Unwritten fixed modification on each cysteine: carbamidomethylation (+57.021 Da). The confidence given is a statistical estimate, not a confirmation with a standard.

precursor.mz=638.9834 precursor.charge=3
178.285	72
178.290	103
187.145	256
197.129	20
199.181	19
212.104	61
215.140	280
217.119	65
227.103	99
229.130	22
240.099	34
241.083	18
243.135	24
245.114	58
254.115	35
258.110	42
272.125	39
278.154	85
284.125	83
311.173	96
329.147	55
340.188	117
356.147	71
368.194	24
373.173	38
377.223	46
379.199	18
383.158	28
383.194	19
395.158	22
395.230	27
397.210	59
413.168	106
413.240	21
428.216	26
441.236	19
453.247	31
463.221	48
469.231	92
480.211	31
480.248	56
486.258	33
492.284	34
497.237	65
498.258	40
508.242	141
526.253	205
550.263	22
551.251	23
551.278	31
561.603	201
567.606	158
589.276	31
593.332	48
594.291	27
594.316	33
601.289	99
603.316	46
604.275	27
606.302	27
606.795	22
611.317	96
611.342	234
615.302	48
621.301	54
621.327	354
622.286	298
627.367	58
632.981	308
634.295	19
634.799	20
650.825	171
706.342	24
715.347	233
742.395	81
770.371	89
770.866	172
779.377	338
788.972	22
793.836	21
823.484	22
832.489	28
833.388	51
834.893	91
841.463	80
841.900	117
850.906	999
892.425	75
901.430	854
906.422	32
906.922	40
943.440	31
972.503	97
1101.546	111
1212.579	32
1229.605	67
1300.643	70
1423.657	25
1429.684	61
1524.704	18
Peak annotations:
* 278.154 = y2 +MK
* 377.223 = y3 +V
* 627.367 = y5 +HL
* 742.395 = y6 +D
* 841.463 = y7 +V
* 972.503 = y8 +M
* 1101.546 = y9 +E
* 551.278 = y9++
* 1229.605 = y10 +Q
* 1300.643 = y11 +A
* 650.825 = y11++
* 1429.684 = y12 +E
* 715.347 = y12++
* 779.377 = y13++ +Q
* 850.906 = y14++ +E(+14.02)
* 567.606 = y14+++
* 901.430 = y15++ +T
* 601.289 = y15+++
* 215.140 = b2 +IT
* 486.258 = b4 +E(+14.02)Q
* 615.302 = b5 +E
* 943.440 = b8 +AQE
* 1212.579 = y10-NH3
* 606.302 = y10-H2O++
* 606.795 = y10-NH3++
* 706.342 = y12-H2O++
* 770.371 = y13-H2O++
* 770.866 = y13-NH3++
* 841.900 = y14-H2O++
* 892.425 = y15-H2O++
* 197.129 = b2-H2O
* 340.188 = b3-H2O
* 469.231 = b4-NH3
* 187.145 = a2
* 632.981 = parent-H2O+++
* 217.119 = TE(+14.02)-CO internal
* 227.103 = TE(+14.02)-H2O internal
* 240.099 = QE-H2O internal
* 245.114 = TE(+14.02) internal
* 254.115 = E(+14.02)Q-H2O internal
* 258.110 = QE internal
* 272.125 = E(+14.02)Q internal
* 329.147 = QEA internal
* 373.173 = TE(+14.02)Q internal
Sequences that fit:
* ITE(+14.02)QEAQEMVDHLVMK: 90%
Mods: methylation on E3
Precursor mass error: +3.0 ppm
Share of listed intensity explained: 63%
Bond coverage: 13 of 15
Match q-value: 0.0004
Organism: Escherichia coli
Observed mass: 1913.928 Da
Order not shown by the fragments: H12-L13, M15-K16

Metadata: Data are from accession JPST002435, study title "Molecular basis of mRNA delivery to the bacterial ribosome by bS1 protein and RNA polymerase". Sample origin: Escherichia coli. Conditions of this sample: fraction: peptide SEC fraction 8. The enzyme used for digestion was trypsin. Which instrument and fragmentation? Orbitrap Fusion Lumos and HCD.